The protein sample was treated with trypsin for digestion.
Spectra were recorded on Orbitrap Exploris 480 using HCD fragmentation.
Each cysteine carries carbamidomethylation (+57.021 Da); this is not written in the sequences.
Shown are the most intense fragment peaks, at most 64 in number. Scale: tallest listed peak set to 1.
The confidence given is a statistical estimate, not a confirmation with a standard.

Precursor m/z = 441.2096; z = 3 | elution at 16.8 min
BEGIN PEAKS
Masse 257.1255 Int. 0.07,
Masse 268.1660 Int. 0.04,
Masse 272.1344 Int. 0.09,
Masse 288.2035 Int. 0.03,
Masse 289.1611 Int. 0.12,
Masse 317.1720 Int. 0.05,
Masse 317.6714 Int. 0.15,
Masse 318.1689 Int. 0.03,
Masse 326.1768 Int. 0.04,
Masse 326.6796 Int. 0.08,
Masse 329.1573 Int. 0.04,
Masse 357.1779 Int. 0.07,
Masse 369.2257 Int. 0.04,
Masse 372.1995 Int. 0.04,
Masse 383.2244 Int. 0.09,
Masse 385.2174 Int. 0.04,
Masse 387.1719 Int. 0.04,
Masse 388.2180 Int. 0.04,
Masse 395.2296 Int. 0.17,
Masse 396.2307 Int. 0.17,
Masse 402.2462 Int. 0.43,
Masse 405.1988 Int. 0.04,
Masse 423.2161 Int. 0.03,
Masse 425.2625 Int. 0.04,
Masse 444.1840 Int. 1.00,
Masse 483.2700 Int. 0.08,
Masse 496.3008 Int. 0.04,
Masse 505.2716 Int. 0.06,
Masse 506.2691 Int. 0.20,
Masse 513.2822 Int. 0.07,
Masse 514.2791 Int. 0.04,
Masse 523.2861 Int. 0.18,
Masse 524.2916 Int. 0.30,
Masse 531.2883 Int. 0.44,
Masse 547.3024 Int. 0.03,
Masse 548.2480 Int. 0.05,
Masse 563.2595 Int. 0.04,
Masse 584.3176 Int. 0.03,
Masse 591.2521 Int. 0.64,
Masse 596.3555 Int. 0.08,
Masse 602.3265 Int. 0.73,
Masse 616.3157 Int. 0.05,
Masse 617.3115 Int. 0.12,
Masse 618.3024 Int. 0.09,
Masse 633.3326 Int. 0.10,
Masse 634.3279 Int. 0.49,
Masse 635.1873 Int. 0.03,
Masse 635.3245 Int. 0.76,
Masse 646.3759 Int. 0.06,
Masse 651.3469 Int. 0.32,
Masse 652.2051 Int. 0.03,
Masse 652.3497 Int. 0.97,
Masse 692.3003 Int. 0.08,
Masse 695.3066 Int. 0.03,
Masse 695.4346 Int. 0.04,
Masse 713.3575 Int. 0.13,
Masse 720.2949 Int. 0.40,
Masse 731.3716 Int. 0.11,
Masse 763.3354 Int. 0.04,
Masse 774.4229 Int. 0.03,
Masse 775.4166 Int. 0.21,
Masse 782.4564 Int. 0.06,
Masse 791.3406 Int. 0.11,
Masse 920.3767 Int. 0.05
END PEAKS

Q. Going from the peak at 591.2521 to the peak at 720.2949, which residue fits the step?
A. They sit 129.0428 apart, and that matches glutamate (E) (residue mass 129.0426).

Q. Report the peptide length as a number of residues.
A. 11 amino acid residues.

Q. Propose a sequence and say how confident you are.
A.
1. RGDDFEAELNR (0.99)

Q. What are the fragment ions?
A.
| m/z | ion |
|---|---|
| 444.1840 | b4 |
| 602.3265 | y5 |
| 591.2521 | b5 |
| 531.2883 | y4 |
| 402.2462 | y3 |
| 720.2949 | b6 |
| 713.3575 | y6-H2O |
| 289.1611 | y2 |
| 731.3716 | y6 |
| 272.1344 | y2-NH3 |
| 692.3003 | a6 |
| 357.1779 | internal ELN |
| 513.2822 | y4-H2O |
| 920.3767 | b8 |
| 329.1573 | b3 |
| 563.2595 | a5 |
| 385.2174 | y3-NH3 |
| 584.3176 | y5-H2O |
Probably mixed in: VSVINPPR [z=2] - y3 369.2257, y4 483.2700, y5 596.3555, y7 782.4564